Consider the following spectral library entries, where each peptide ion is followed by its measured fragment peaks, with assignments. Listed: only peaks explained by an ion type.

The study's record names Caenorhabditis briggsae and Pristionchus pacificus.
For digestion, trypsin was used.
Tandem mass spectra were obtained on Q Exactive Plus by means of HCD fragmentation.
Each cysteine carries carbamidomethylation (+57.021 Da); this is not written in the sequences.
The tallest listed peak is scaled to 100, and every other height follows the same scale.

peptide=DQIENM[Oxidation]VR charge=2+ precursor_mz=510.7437
* 72.082 -> 13 = Imm-V;
* 84.045 -> 12 = Imm-E-H2O;
* 86.097 -> 42 = Imm-L/I;
* 87.056 -> 4 = Imm-N;
* 88.040 -> 25 = a(1);
* 101.072 -> 11 = Imm-Q;
* 102.056 -> 5 = Imm-E;
* 175.119 -> 20 = y(1);
* 216.098 -> 9 = a(2);
* 226.083 -> 9 = b(2)-H2O;
* 227.066 -> 23 = b(2)-NH3;
* 244.093 -> 100 = b(2);
* 274.187 -> 8 = y(2);
* 357.177 -> 5 = b(3);
* 444.225 -> 6 = y(7)-H2O++;
* 471.268 -> 6 = y(4)-CH4SO;
* 535.266 -> 22 = y(4);
* 600.310 -> 20 = y(5)-CH4SO;
* 646.296 -> 5 = y(5)-H2O;
* 647.283 -> 4 = y(5)-NH3;
* 664.308 -> 50 = y(5);
* 713.394 -> 24 = y(6)-CH4SO;
* 777.393 -> 45 = y(6)
Probability: 99%

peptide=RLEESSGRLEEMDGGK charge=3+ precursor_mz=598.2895
* 129.102 -> 35 = y(1)-H2O;
* 130.086 -> 12 = y(1)-NH3;
* 147.113 -> 24 = y(1);
* 186.123 -> 7 = y(2)-H2O;
* 204.134 -> 13 = y(2);
* 256.128 -> 9 = b(4)-NH3++;
* 261.156 -> 61 = y(3);
* 399.234 -> 4 = b(3);
* 458.240 -> 4 = b(8)++;
* 579.299 -> 9 = b(10)++;
* 592.279 -> 19 = parent-H2O+++;
* 592.618 -> 35 = parent-NH3+++;
* 633.294 -> 8 = y(12)++;
* 636.269 -> 5 = y(6);
* 643.821 -> 16 = b(11)++;
* 709.340 -> 7 = b(12)++;
* 758.340 -> 6 = b(13)-NH3++;
* 766.855 -> 100 = b(13)++;
* 795.367 -> 16 = b(14)++;
* 809.868 -> 13 = y(15)-H2O++;
* 814.870 -> 4 = b(15)-H2O++;
* 823.876 -> 43 = b(15)++
Probability: 99%

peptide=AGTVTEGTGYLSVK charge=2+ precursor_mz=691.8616
* 101.071 -> 5 = a(2);
* 129.102 -> 7 = y(1)-H2O;
* 130.087 -> 5 = y(1)-NH3;
* 136.076 -> 4 = Imm-Y;
* 147.113 -> 15 = y(1);
* 173.129 -> 16 = internal TV-CO;
* 183.113 -> 6 = internal TV-H2O;
* 201.124 -> 14 = internal TV;
* 202.120 -> 4 = a(3);
* 212.103 -> 32 = b(3)-H2O;
* 230.114 -> 41 = b(3);
* 231.097 -> 5 = internal TE;
* 246.181 -> 8 = y(2);
* 301.187 -> 15 = a(4);
* 311.171 -> 32 = b(4)-H2O;
* 329.181 -> 10 = b(4);
* 333.214 -> 16 = y(3);
* 412.220 -> 12 = b(5)-H2O;
* 430.229 -> 6 = b(5);
* 446.298 -> 7 = y(4);
* 518.766 -> 4 = y(10)-H2O++;
* 527.772 -> 4 = y(10)++;
* 541.263 -> 9 = b(6)-H2O;
* 568.305 -> 4 = y(11)-H2O++;
* 618.827 -> 16 = y(12)-H2O++;
* 666.385 -> 13 = y(6);
* 682.856 -> 13 = parent-H2O++;
* 767.432 -> 10 = y(7);
* 824.451 -> 52 = y(8);
* 935.481 -> 7 = y(9)-H2O;
* 953.494 -> 38 = y(9);
* 1036.533 -> 5 = y(10)-H2O;
* 1054.542 -> 100 = y(10);
* 1153.610 -> 9 = y(11)
Probability: 99%